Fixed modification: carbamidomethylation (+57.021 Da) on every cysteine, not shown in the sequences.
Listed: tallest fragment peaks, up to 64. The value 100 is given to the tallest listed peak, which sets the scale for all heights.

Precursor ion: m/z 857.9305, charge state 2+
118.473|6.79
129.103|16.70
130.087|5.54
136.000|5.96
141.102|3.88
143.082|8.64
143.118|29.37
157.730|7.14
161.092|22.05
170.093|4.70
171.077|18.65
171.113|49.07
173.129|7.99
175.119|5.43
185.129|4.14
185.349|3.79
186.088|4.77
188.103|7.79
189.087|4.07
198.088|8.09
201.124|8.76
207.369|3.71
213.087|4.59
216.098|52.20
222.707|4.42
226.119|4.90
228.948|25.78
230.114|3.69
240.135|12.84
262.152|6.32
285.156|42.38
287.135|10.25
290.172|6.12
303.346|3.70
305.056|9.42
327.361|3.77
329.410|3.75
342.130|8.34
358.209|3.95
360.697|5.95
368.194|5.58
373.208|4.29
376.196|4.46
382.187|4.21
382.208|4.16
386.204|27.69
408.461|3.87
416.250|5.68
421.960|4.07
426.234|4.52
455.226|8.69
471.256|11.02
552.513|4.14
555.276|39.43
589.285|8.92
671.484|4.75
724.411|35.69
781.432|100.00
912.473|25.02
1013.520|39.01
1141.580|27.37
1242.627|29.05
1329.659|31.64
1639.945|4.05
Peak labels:
- y(2) +AA, 161.09
- y(6), 471.26
- y(8) +PR, 724.41
- y(9) +G, 781.43
- y(10) +M, 912.47
- y(11) +T, 1013.52
- y(12) +Q, 1141.58
- y(13) +T, 1242.63
- y(14) +S, 1329.66
- b(2) +VA, 171.11
- b(3) +N, 285.16
- b(4) +T, 386.20
- y(2)-H2O, 143.08
- b(4)-H2O, 368.19
- b(5)-H2O, 455.23
- a(2), 143.12
- a(4), 358.21
- internal-TS-H2O, 171.08
- internal-AN, 186.09
- internal-NT-CO, 188.10
- internal-TS, 189.09
- internal-NT-H2O, 198.09
- internal-NT, 216.10
- internal-TQ, 230.11
- internal-PAA, 240.14
- internal-ANT, 287.14
- internal-PAAAA, 382.21
Top candidate: VANTSTQTMGPRPAAAAA
Chance of being right: 99%
Chemical formula: C70H119N23O25S
Calculated mass: 1713.8468 Da
Precursor mass error: -0.2 ppm
Protein's organism: Mus musculus
Precursor neutral mass: 1713.846 Da
Cleavage: one end was not made by the enzyme

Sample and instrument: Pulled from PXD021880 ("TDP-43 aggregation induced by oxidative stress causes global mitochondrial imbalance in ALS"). Sample species: Mus musculus. The peptides come from proteins digested with trypsin. Instrument of acquisition: Q Exactive HF. Processing: isotope clusters collapsed and converted to charge 1; other peaks left as measured.